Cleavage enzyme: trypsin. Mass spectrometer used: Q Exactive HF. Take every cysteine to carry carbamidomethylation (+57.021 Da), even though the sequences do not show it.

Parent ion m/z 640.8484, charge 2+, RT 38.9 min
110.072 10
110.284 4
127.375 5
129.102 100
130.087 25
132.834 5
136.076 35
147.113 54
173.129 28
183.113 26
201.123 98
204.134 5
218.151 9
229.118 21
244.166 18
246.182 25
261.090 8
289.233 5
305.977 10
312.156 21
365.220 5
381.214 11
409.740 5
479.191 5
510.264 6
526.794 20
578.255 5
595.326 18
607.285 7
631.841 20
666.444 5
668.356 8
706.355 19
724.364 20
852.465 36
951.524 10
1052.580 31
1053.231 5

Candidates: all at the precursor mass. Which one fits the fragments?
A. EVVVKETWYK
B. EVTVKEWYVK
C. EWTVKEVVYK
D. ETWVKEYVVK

B; EVTVKEWYVK. The number of matched b and y ions is 4 for A, 9 for B, 1 for C and 2 for D.

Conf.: 0.99
Peak assignments: 129.102 -> y1-H2O | 130.087 -> y1-NH3 | 136.076 -> immonium Y | 147.113 -> y1 | 201.123 -> a2 | 229.118 -> b2 | 246.182 -> y2 | 312.156 -> b3-H2O | 479.191 -> internal EWY | 526.794 -> y8^2 | 595.326 -> y4 | 607.285 -> internal KEWY | 631.841 -> p-H2O^2 | 668.356 -> b6-H2O | 706.355 -> y5-H2O | 724.364 -> y5 | 852.465 -> y6 | 951.524 -> y7 | 1052.580 -> y8